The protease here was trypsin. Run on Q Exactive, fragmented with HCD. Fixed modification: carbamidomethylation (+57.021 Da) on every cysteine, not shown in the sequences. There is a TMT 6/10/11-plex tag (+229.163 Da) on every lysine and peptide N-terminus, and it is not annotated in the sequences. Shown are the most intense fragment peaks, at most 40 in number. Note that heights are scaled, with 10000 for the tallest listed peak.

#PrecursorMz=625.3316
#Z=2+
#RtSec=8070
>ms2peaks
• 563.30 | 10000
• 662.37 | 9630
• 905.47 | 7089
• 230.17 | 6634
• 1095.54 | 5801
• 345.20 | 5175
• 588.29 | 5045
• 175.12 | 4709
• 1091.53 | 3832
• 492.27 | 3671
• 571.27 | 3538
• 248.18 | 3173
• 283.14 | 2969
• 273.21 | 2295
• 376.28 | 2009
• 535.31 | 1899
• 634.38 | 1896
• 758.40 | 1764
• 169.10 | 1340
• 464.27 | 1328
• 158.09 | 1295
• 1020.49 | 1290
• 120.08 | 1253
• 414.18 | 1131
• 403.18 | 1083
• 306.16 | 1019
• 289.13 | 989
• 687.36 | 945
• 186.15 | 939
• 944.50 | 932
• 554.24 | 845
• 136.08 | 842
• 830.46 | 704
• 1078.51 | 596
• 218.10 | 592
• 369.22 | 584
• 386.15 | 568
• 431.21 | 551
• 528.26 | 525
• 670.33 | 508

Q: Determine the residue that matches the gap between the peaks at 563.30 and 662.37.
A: That is a gap of 99.07, so it matches valine (V) (residue mass 99.07).

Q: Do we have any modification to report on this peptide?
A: No reportable modification.

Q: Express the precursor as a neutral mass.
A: Take the m/z, subtract 1.00728, multiply what remains by 2, and you get 1248.649 Da.

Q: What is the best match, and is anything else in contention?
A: DFAVPANMR
How sure: secure

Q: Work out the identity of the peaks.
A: 120.08 immonium F, 158.09 y1-NH3, 169.10 int(PA), 175.12 y1, 230.17 tag ion, 283.14 int(PAN), 289.13 y2-NH3, 306.16 y2, 345.20 b1, 403.18 y3-NH3, 414.18 int(PANM), 464.27 a2, 492.27 b2, 535.31 a3, 563.30 b3, 571.27 y5-NH3, 588.29 y5, 634.38 a4, 662.37 b4, 670.33 y6-NH3, 687.36 y6, 758.40 y7, 830.46 b6, 905.47 y8, 944.50 b7

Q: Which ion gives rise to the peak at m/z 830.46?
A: The identity of the m/z 830.46 peak is b6: the first 6 residues (DFAVPA), charge 1+.